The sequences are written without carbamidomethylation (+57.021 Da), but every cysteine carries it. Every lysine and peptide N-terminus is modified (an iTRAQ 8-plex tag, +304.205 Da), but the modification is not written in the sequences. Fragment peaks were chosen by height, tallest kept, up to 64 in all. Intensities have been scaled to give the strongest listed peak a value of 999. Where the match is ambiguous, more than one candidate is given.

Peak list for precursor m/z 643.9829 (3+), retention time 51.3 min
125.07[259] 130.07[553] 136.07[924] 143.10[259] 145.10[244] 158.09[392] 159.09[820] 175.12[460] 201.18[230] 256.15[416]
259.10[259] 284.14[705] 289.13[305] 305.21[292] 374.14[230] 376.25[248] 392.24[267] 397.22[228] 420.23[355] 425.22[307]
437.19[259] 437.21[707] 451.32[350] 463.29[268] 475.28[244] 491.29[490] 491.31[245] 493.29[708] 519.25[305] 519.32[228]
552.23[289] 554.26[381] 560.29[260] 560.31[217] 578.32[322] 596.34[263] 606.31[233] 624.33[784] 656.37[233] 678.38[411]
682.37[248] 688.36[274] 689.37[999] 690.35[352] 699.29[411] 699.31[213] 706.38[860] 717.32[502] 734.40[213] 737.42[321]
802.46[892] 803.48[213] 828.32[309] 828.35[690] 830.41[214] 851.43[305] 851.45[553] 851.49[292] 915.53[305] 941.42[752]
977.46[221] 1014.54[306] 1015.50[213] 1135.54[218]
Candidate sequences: {"WSQPWLEFDMMR": "99%"}
Modifications: only the fixed ones | Formula: C82[13C]7H128N21[15N]O22S2 | Monoisotopic mass: 1928.9220 Da | Error: +2.5 ppm | Intensity explained: 30% | Measured neutral mass: 1928.927 Da | Order not shown by the fragments: P4-W5, M10-R12
Fragment matches: y(1)-17 158.09, Imm-W 159.09, y(2)-17 289.13, PWL internal 397.22, y(3) 437.21, a(1) 463.29, b(1) 491.29, y(4) 552.23, b(2)-18 560.31, b(2) 578.32, a(3) 678.38, b(3)-18 688.36, y(5) 699.29, b(3) 706.38, y(6) 828.35, y(7) 941.42

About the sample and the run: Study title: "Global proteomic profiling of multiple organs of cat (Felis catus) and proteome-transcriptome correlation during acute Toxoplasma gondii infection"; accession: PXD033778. Sample origin: Felis catus. Conditions of this sample: time: 7 days post-infection. Proteins were proteolysed with trypsin. Mass spectrometer used: TripleTOF 5600.